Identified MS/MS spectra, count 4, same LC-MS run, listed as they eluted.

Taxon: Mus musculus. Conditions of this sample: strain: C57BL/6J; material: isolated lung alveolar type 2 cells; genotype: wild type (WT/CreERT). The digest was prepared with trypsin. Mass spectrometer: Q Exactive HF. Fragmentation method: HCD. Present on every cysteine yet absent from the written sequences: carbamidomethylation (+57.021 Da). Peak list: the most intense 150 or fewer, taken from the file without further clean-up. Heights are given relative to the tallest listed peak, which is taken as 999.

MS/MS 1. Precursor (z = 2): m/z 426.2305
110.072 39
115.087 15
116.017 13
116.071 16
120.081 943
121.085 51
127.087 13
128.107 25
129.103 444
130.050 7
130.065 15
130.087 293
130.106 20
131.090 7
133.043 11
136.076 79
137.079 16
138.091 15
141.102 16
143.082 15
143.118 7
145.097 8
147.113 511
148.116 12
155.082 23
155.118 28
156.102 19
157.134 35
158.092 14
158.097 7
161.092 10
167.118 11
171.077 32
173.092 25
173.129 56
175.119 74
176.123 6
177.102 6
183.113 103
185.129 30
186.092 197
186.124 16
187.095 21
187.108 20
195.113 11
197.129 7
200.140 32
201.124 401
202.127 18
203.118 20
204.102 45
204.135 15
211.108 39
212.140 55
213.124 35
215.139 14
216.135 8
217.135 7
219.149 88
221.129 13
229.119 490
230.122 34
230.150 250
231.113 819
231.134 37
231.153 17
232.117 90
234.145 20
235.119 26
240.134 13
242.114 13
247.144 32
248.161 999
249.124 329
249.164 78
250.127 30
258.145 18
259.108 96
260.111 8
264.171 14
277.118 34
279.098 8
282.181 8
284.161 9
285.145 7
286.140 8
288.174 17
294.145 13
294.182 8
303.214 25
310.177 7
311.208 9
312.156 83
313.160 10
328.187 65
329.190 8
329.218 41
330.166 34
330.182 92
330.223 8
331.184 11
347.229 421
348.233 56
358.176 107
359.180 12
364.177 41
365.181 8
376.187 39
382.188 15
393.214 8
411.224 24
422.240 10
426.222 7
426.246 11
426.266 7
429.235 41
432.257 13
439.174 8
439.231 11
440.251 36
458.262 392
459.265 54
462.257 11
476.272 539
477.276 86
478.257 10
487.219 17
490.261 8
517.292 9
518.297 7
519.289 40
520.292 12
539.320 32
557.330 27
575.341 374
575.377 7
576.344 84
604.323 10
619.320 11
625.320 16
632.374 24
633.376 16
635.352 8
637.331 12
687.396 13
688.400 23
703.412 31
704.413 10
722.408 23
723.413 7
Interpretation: EFLDVTK - 95%
Calculated monoisotopic mass: 850.4436 Da
Cleavages seen: 6 of 6
Protein match: Cystatin domain-containing protein 1 (Cstdc1, Q8VII3)
Residues: 24-30
Annotation: {"147.113": "y1", "248.161": "y2", "347.229": "y3", "462.257": "y4", "575.341": "y5", "288.174": "y5^2+", "722.408": "y6", "277.118": "b2", "129.103": "y1-H2O", "130.087": "y1-NH3", "230.150": "y2-H2O", "231.134": "y2-NH3", "329.218": "y3-H2O", "557.330": "y5-H2O", "259.108": "b2-H2O", "487.219": "b4-H2O", "249.124": "a2", "173.129": "internal-VT-CO", "183.113": "internal-VT-H2O", "201.124": "internal-VT", "229.119": "internal-LD", "328.187": "internal-LDV", "376.187": "internal-FLD", "429.235": "internal-LDVT", "120.081": "imm(F)", "121.085": "imm(F) isotope", "131.090": "y1-NH3 isotope", "148.116": "y1 isotope", "202.127": "internal-VT isotope", "230.122": "internal-LD isotope", "231.153": "y2-H2O isotope", "249.164": "y2 isotope", "250.127": "a2 isotope", "260.111": "b2-H2O isotope", "329.190": "internal-LDV isotope", "330.223": "y3-H2O isotope", "348.233": "y3 isotope", "576.344": "y5 isotope", "723.413": "y6 isotope"}

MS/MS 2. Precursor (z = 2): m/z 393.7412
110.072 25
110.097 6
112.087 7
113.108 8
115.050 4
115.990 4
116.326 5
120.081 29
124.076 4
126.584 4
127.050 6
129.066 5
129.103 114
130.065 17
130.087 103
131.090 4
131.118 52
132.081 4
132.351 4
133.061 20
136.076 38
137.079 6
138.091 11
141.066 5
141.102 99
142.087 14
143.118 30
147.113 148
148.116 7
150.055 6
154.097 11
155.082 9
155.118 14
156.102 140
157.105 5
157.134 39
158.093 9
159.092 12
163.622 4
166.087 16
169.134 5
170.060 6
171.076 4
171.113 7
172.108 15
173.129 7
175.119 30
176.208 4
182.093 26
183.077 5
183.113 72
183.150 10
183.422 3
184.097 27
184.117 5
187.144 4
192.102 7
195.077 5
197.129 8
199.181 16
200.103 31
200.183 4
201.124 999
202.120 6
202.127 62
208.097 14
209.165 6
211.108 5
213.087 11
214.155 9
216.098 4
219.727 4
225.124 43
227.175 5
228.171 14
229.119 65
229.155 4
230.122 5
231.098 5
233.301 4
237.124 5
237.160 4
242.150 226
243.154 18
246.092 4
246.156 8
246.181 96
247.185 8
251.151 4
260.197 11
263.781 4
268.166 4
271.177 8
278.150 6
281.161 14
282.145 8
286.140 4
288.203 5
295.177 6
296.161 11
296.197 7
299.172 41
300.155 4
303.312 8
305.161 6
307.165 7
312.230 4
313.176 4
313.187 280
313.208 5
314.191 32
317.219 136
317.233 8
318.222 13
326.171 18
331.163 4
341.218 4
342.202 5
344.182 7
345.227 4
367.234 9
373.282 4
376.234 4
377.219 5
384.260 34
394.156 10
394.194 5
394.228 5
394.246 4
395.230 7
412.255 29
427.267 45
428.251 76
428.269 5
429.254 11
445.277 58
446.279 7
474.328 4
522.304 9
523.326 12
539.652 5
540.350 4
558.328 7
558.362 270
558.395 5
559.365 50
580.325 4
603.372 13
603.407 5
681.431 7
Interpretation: DILQAVK - 85%; alternatively something unlisted - 15%
Calculated monoisotopic mass: 785.4647 Da
Cleavages seen: 5 of 6
Protein match: Protein Niban 2 (Niban2, Q8R1F1)
Residues: 548-554
Annotation: {"147.113": "y1", "246.181": "y2", "317.219": "y3", "445.277": "y4", "558.362": "y5", "229.119": "b2", "342.202": "b3", "129.103": "y1-H2O", "130.087": "y1-NH3", "228.171": "y2-H2O", "229.155": "y2-NH3", "427.267": "y4-H2O", "428.251": "y4-NH3", "211.108": "b2-H2O", "201.124": "a2", "143.118": "internal-AV-CO", "171.113": "internal-AV", "172.108": "internal-QA-CO", "199.181": "internal-IL-CO", "200.103": "internal-QA", "214.155": "internal-LQ-CO", "227.175": "internal-IL", "242.150": "internal-LQ", "299.172": "internal-QAV", "313.187": "internal-LQA", "412.255": "internal-LQAV", "131.090": "y1-NH3 isotope", "148.116": "y1 isotope", "200.183": "internal-IL-CO isotope", "202.127": "a2 isotope", "230.122": "b2 isotope", "243.154": "internal-LQ isotope", "247.185": "y2 isotope", "314.191": "internal-LQA isotope", "318.222": "y3 isotope", "428.269": "y4-H2O isotope", "429.254": "y4-NH3 isotope", "446.279": "y4 isotope", "559.365": "y5 isotope"}

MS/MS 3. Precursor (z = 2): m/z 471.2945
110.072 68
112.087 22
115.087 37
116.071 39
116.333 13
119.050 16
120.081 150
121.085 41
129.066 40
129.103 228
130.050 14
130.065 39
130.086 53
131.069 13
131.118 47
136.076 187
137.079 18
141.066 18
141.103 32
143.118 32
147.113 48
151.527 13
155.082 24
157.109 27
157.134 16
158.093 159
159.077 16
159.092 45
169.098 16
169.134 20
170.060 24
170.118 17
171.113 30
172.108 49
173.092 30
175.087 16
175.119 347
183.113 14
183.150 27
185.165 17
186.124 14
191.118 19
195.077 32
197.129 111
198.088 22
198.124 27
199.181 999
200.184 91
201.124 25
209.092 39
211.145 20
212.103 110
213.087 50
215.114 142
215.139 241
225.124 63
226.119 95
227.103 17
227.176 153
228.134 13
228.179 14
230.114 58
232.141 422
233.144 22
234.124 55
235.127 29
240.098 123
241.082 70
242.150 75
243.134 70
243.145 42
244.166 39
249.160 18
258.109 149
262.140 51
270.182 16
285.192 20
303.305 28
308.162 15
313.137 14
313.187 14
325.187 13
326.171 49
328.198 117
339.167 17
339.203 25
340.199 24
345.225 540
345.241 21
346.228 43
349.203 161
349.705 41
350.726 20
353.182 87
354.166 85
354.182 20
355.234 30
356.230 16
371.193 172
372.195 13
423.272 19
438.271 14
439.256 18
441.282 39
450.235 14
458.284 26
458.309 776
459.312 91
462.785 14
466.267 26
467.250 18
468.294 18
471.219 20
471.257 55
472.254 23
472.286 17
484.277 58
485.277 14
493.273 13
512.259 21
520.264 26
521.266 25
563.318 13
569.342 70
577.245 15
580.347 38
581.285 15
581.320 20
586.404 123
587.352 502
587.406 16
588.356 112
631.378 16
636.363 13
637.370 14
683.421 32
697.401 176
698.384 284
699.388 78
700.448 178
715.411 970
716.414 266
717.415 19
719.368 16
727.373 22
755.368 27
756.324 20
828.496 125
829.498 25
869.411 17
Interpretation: LIQEILGR - 99%
Calculated monoisotopic mass: 940.5706 Da
Cleavages seen: 7 of 7
Protein match: Envoplakin (Evpl, Q9D952)
Residues: 793-800
Annotation: {"175.119": "y1", "232.141": "y2", "345.225": "y3", "458.309": "y4", "587.352": "y5", "715.411": "y6", "828.496": "y7", "227.176": "b2", "355.234": "b3", "484.277": "b4", "157.109": "y1-H2O", "158.093": "y1-NH3", "215.114": "y2-NH3", "328.198": "y3-NH3", "441.282": "y4-NH3", "569.342": "y5-H2O", "697.401": "y6-H2O", "698.384": "y6-NH3", "349.203": "y6-H2O^2+", "466.267": "b4-H2O", "467.250": "b4-NH3", "199.181": "a2", "143.118": "internal-LG-CO", "171.113": "internal-LG", "215.139": "internal-EI-CO", "225.124": "internal-EI-H2O", "230.114": "internal-QE-CO", "240.098": "internal-QE-H2O", "242.150": "internal-IQ", "243.134": "internal-EI", "258.109": "internal-QE", "353.182": "internal-IQE-H2O", "371.193": "internal-IQE", "112.087": "imm(R-NH3)", "200.184": "a2 isotope", "228.179": "b2 isotope", "233.144": "y2 isotope", "346.228": "y3 isotope", "349.705": "y6-H2O^2+ isotope", "354.182": "internal-IQE-H2O isotope", "372.195": "internal-IQE isotope", "459.312": "y4 isotope", "485.277": "b4 isotope", "588.356": "y5 isotope", "699.388": "y6-NH3 isotope", "716.414": "y6 isotope", "717.415": "y6 2nd isotope", "829.498": "y7 isotope"}

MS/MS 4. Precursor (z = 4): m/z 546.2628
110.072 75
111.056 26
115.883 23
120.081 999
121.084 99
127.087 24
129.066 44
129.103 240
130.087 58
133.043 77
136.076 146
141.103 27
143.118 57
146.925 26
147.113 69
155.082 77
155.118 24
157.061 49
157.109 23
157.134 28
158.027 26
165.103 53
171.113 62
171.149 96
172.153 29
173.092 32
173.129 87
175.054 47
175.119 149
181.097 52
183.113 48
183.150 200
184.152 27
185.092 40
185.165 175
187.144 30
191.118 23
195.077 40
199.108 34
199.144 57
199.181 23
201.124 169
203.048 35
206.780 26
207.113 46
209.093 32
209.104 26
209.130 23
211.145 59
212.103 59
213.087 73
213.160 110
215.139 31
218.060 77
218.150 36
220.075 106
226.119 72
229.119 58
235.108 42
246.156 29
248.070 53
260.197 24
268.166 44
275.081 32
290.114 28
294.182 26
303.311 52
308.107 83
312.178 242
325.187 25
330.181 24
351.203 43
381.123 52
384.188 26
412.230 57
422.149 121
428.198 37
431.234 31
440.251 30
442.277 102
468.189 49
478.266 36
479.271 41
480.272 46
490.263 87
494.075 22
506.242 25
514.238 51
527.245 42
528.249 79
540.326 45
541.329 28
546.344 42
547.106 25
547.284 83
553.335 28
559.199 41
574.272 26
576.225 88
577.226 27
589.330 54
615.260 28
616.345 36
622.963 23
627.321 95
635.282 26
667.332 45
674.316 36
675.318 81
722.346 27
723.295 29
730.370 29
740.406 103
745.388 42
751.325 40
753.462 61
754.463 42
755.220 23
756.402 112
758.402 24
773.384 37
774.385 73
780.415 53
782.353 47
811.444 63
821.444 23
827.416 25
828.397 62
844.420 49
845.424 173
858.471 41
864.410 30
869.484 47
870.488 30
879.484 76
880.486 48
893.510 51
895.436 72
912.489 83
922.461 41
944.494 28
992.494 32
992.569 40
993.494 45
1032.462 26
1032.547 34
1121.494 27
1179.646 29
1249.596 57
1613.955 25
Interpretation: FCNPGFPIGCYITDKGHAK - 99%
Calculated monoisotopic mass: 2181.0136 Da
Cleavages seen: 12 of 18
Protein match: Transmembrane 9 superfamily member 2 (Tm9sf2, P58021)
Residues: 172-190
Annotation: {"147.113": "y1", "218.150": "y2", "412.230": "y4", "540.326": "y5", "756.402": "y7", "869.484": "y8", "1032.547": "y9", "1249.596": "y11", "730.370": "y13^2+", "308.107": "b2", "422.149": "b3", "576.225": "b5", "723.295": "b6", "129.103": "y1-H2O", "130.087": "y1-NH3", "201.124": "y2-NH3", "559.199": "b5-NH3", "268.166": "internal-PIG", "381.123": "internal-GCY", "428.198": "internal-PIGC", "110.072": "imm(H)", "120.081": "imm(F)", "133.043": "imm(C(cam))", "136.076": "imm(Y)", "121.084": "imm(F) isotope", "541.329": "y5 isotope", "577.226": "b5 isotope", "870.488": "y8 isotope"}